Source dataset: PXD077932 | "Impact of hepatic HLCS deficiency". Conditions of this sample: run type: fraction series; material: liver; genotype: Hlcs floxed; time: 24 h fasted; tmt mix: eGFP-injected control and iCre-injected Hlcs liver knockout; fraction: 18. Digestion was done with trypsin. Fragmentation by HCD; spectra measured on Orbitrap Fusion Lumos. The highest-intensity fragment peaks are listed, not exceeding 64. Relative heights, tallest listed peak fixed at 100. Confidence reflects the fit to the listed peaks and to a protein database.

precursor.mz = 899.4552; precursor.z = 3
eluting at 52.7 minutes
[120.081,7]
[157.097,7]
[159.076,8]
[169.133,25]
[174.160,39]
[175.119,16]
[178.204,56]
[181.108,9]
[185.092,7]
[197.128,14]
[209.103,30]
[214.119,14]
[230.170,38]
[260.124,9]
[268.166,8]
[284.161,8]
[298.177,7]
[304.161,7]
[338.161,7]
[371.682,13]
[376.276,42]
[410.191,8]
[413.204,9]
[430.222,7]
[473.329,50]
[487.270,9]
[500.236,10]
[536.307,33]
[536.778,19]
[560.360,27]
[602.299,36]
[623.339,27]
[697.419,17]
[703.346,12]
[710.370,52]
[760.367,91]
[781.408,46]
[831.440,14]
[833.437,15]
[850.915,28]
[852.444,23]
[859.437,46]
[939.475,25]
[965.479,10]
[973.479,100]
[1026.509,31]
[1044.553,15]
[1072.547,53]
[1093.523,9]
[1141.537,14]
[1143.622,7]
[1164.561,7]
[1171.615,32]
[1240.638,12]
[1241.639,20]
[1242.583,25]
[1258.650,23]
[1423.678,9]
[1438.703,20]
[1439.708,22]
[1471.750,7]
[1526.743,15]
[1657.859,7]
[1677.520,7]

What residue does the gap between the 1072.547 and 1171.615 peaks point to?
For a gap of 99.068, the match is valine (V), with residue mass 99.068.

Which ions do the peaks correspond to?
376.276 (y1), 536.307 (y2), 623.339 (y3), 710.370 (y4), 781.408 (y5), 852.444 (y6), 939.475 (y7), 1026.509 (y8), 1141.537 (y9), 1242.583 (y10), 1438.703 (y12), 487.270 (b3), 602.299 (b4), 703.346 (b5), 760.367 (b6), 859.437 (b7), 973.479 (b8), 1072.547 (b9), 1171.615 (b10), 1258.650 (b11), 1240.638 (b11-H2O), 831.440 (a7), 1044.553 (a9), 1143.622 (a10), 157.097 (GV internal), 159.076 (TG internal), 169.133 (PV-CO internal), 185.092 (SP internal), 197.128 (PV internal), 214.119 (VN internal), 284.161 (VSP internal), 298.177 (PVT internal), 413.204 (PVTD internal), 500.236 (PVTDS internal), 230.170 (intact tag), 1439.708 (y12+i)

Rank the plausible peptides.
[TMT6plex]-EGADTGVNVVSPVTDSSAASSC[Carbamidomethyl]K[TMT6plex]
P(correct): 99%
Alternative assignments: nothing close

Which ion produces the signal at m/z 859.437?
That peak, m/z 859.437, is b7: the first 7 residues (EGADTGV), charge 1+.

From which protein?
Unconventional prefoldin RPB5 interactor (Uri1, Q3TLD5), residues 247 to 269.